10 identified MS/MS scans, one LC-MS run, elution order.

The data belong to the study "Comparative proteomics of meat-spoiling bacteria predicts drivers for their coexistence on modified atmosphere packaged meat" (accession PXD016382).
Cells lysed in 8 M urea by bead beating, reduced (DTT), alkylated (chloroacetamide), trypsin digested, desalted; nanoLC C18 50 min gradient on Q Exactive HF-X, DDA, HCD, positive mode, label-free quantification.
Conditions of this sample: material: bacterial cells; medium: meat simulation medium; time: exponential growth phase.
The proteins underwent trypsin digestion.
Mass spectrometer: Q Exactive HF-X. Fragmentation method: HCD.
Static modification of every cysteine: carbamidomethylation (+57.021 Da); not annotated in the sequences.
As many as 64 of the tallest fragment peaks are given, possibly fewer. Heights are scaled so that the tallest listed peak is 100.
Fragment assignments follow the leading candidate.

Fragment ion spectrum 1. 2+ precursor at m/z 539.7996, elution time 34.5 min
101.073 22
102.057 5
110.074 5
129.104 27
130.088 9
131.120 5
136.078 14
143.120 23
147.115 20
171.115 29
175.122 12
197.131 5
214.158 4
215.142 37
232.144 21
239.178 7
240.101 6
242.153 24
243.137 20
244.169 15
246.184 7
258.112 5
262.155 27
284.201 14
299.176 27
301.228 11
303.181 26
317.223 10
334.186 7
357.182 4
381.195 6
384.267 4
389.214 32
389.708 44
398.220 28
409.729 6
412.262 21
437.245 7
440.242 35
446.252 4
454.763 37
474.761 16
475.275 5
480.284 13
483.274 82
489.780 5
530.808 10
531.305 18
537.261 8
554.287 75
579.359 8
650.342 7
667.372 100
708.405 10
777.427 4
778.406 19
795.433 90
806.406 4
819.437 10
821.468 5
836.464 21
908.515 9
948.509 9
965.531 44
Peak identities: 147.115: y1 | 246.184: y2 | 317.223: y3 | 480.284: y4 | 579.359: y5 | 708.405: y6 | 836.464: y7 | 243.137: b2 | 129.104: y1-H2O | 130.088: y1-NH3 | 819.437: y7-NH3 | 409.729: y7-H2O 2+ | 215.142: a2 | 101.073: Imm-Q | 102.057: Imm-E | 136.078: Imm-Y
Putative IDs:
#1 IEQEVYAVK 99%
Modified residues: none
Chemical formula: C49H79N11O16
Bonds covered: 7 of 8
Protein's organism: Carnobacterium divergens
Apparently also in the isolation window: IGIQLNHAGR/2 at m/z 539.82, with 171.115: b2 | 175.122: y1 | 232.144: y2 | 284.201: b3 | 303.181: y3 | 412.262: b4 | 440.242: y4 | 554.287: y5 | 667.372: y6 | 795.433: y7 | 908.515: y8

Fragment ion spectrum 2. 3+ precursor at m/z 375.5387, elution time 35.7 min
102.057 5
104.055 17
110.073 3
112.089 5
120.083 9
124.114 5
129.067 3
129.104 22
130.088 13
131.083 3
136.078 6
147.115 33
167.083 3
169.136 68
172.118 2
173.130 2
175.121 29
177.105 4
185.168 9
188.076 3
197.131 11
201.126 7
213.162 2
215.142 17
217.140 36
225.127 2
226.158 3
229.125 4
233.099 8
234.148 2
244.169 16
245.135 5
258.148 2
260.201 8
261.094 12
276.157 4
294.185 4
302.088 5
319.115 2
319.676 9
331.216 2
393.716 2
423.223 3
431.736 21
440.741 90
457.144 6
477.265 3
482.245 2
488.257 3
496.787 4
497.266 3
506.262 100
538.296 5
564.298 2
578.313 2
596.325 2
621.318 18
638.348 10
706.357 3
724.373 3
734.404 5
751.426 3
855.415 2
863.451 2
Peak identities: 147.115: y1 | 294.185: y2 | 197.131: y3 2+ | 751.426: y6 | 440.741: y7 2+ | 245.135: b2 | 129.104: y1-H2O | 130.088: y1-NH3 | 734.404: y6-NH3 | 863.451: y7-NH3 | 431.736: y7-H2O 2+ | 217.140: a2 | 102.057: Imm-E | 104.055: Imm-M | 120.083: Imm-F
Putative IDs:
#1 MIEMLNVFK 95%
Modified residues: none
Chemical formula: C51H85N11O13S2
Bonds covered: 5 of 8
Protein's organism: Carnobacterium maltaromaticum

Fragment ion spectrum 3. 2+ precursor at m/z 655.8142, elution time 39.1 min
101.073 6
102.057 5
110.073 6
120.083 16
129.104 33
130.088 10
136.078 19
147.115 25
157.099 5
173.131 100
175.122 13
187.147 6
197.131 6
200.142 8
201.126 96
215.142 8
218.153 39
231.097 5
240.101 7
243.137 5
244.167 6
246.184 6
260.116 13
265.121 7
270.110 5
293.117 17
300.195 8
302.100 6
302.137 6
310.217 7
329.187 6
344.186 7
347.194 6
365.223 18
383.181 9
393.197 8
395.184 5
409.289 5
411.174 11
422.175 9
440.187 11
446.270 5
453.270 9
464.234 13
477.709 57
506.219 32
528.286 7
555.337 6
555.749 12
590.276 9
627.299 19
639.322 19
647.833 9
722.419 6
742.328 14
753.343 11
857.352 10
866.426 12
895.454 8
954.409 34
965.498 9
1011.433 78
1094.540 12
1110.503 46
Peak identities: 175.122: y1 | 393.197: y3 | 464.234: y4 | 627.299: y5 | 742.328: y6 | 857.352: y7 | 954.409: y8 | 477.709: y8 2+ | 1011.433: y9 | 506.219: y9 2+ | 1110.503: y10 | 555.749: y10 2+ | 201.126: b2 | 300.195: b3 | 173.131: a2 | 129.104: VG-CO internal | 157.099: VG internal | 270.110: GPD internal | 136.078: Imm-Y
Putative IDs:
#1 TVVGPDDYASMR 99%
Modified residues: none
Chemical formula: C55H87N15O20S
Bonds covered: 9 of 11

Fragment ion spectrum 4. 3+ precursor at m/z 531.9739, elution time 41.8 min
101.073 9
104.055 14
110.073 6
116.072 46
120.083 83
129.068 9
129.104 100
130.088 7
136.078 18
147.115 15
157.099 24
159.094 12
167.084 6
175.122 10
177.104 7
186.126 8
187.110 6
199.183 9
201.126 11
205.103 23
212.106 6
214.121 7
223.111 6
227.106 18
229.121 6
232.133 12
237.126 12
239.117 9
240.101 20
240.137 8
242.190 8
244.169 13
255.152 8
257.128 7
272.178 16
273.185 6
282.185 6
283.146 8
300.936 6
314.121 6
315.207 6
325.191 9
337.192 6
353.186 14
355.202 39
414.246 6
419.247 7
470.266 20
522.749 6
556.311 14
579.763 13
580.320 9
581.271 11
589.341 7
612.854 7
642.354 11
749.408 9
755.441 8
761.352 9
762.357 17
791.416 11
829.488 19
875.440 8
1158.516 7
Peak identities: 116.072: y1 | 244.169: y2 | 187.110: y3 2+ | 470.266: y4 | 556.311: y10 2+ | 612.854: y11 2+ | 257.128: b2 | 355.202: y3-H2O | 239.117: b2-H2O | 240.101: b2-NH3 | 353.186: b3-NH3 | 580.320: b5-H2O | 101.073: a1
Putative IDs:
#1 QQIIDGKIEVPEKP 99%
Modified residues: none
Chemical formula: C71H120N18O23
Bonds covered: 7 of 13
Protein's organism: Carnobacterium divergens

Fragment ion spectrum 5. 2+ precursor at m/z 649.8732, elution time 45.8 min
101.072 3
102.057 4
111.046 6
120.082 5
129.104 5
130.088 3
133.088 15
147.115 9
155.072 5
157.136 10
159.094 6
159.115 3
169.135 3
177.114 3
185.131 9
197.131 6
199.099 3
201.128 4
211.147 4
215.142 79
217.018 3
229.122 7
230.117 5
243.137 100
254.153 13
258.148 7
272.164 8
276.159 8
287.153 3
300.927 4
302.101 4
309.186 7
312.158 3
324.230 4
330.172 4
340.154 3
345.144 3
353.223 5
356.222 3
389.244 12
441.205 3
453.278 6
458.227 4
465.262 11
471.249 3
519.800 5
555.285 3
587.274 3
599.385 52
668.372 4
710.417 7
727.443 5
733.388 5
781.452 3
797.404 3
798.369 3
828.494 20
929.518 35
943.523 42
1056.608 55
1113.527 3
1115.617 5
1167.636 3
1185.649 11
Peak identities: 147.115: y1 | 276.159: y2 | 389.244: y3 | 599.385: y5 | 727.443: y6 | 828.494: y7 | 943.523: y8 | 1056.608: y9 | 1185.649: y10 | 243.137: b2 | 356.222: b3 | 471.249: b4 | 129.104: y1-H2O | 130.088: y1-NH3 | 258.148: y2-H2O | 710.417: y6-NH3 | 519.800: y9-H2O 2+ | 1167.636: y10-H2O | 215.142: a2 | 201.128: ID-CO internal | 211.147: PI internal | 229.122: ID internal | 230.117: TQ internal | 312.158: IDT-H2O internal | 324.230: PII internal | 330.172: IDT internal | 345.144: DTQ internal | 453.278: PIIE internal | 458.227: IDTQ internal | 101.072: Imm-Q | 102.057: Imm-E
Putative IDs:
#1 IEIDTQPIIEK 99%
Modified residues: none
Chemical formula: C58H99N13O20
Bonds covered: 9 of 10

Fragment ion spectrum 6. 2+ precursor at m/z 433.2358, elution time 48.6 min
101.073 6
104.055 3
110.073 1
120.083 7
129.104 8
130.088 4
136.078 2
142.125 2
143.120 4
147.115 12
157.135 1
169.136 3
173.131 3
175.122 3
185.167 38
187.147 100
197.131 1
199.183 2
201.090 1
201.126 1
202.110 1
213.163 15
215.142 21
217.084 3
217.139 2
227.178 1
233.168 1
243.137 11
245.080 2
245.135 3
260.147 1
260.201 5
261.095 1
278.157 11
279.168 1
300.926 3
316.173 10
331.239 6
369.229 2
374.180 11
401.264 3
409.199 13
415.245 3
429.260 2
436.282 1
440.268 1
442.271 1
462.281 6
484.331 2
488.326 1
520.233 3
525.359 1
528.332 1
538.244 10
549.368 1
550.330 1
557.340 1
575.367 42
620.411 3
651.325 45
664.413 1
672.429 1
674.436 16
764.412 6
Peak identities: 147.115: y1 | 278.157: y2 | 409.199: y3 | 538.244: y4 | 651.325: y5 | 764.412: y6 | 215.142: b2 | 129.104: y1-H2O | 130.088: y1-NH3 | 260.147: y2-H2O | 520.233: y4-H2O | 197.131: b2-H2O | 187.147: a2 | 199.183: LL-CO internal | 227.178: LL internal | 243.137: LE internal | 261.095: EM internal | 374.180: LEM internal | 104.055: Imm-M
Putative IDs:
#1 TLLEMMK 99%
Modified residues: none
Chemical formula: C37H68N8O11S2
Bonds covered: 6 of 6
Protein's organism: Carnobacterium divergens

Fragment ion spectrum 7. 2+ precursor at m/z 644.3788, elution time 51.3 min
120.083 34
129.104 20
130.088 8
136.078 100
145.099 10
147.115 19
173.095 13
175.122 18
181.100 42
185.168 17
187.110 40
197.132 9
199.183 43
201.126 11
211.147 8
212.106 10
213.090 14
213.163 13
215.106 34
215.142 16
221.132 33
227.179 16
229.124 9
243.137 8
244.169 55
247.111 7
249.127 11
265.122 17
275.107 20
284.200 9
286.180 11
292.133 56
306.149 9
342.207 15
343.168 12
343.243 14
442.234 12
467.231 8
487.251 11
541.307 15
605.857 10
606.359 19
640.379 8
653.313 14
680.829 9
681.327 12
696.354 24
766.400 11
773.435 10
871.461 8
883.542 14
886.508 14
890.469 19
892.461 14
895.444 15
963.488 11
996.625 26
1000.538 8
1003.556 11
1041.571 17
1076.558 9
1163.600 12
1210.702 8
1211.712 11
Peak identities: 147.115: y1 | 244.169: y2 | 996.625: y9 | 292.133: b2 | 130.088: y1-NH3 | 275.107: b2-NH3 | 136.078: Imm-Y
Putative IDs:
#1 YQLNDVIVVPK 90%
Modified residues: none
Chemical formula: C60H98N14O17
Bonds covered: 3 of 10

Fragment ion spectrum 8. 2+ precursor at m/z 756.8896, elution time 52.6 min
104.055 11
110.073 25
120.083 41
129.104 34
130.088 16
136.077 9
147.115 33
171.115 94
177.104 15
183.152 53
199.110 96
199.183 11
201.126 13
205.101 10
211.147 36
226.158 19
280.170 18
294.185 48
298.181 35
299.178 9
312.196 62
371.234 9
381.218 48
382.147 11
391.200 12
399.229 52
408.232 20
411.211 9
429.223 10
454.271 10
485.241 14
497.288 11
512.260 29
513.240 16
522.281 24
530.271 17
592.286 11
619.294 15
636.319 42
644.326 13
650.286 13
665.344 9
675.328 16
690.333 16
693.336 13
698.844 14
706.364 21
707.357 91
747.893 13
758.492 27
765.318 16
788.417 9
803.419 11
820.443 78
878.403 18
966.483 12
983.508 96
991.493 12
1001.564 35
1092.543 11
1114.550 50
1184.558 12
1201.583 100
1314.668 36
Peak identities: 147.115: y1 | 294.185: y2 | 408.232: y3 | 636.319: y5 | 707.357: y6 | 820.443: y7 | 983.508: y8 | 1114.550: y9 | 1201.583: y10 | 1314.668: y11 | 706.364: y12 2+ | 199.110: b2 | 312.196: b3 | 399.229: b4 | 530.271: b5 | 693.336: b6 | 129.104: y1-H2O | 130.088: y1-NH3 | 391.200: y3-NH3 | 619.294: y5-NH3 | 690.333: y6-NH3 | 803.419: y7-NH3 | 966.483: y8-NH3 | 1184.558: y10-NH3 | 592.286: y10-H2O 2+ | 381.218: b4-H2O | 512.260: b5-H2O | 675.328: b6-H2O | 788.417: b7-H2O | 171.115: a2 | 371.234: a4 | 665.344: a6 | 183.152: PL-CO internal | 201.126: LS internal | 211.147: PL internal | 280.170: PLS-H2O internal | 298.181: PLS internal | 382.147: SMY internal | 429.223: PLSM internal | 104.055: Imm-M | 120.083: Imm-F | 136.077: Imm-Y
Putative IDs:
#1 TPLSMYLANNNFK 99%
Modified residues: none
Chemical formula: C68H105N17O20S
Bonds covered: 11 of 12

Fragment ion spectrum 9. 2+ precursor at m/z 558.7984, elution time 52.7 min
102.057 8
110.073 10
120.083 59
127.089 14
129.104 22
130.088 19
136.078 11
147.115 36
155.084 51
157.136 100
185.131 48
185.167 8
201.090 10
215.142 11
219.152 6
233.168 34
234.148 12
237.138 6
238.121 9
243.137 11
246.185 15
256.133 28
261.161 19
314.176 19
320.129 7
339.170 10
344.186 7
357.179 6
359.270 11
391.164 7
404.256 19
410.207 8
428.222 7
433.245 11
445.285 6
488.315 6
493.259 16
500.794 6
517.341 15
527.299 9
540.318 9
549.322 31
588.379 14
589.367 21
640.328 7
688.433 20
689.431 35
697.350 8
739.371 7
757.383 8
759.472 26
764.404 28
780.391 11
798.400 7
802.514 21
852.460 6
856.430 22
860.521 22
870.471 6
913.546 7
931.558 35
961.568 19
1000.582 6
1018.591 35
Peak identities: 147.115: y1 | 856.430: y7 | 261.161: b2 | 130.088: y1-NH3 | 233.168: a2 | 120.083: Imm-F
Putative IDs:
#1 FIAFTFQDK 85%
Modified residues: none
Chemical formula: C55H77N11O14
Bonds covered: 2 of 8

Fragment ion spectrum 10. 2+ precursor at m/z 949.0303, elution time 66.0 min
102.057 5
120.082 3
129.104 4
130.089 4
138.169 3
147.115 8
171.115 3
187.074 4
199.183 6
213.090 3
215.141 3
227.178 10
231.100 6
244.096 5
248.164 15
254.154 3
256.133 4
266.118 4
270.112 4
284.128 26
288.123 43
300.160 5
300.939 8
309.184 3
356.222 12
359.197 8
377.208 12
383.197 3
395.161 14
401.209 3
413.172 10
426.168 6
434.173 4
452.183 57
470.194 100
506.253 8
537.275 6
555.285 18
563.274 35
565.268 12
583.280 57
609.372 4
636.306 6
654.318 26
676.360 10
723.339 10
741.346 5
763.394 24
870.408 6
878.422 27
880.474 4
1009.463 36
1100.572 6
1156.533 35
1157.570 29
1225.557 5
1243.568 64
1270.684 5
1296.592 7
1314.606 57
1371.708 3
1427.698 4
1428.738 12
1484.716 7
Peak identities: 880.474: y7 | 1100.572: y9 | 1157.570: y10 | 1270.684: y11 | 1371.708: y12 | 1428.738: y13 | 227.178: b2 | 356.222: b3 | 609.372: b6-H2O | 199.183: a2 | 102.057: Imm-E | 120.082: Imm-F
Putative IDs:
#1 ILEIGTLGGYSTLWFAR 90%
Modified residues: none
Chemical formula: C90H137N21O24
Bonds covered: 8 of 16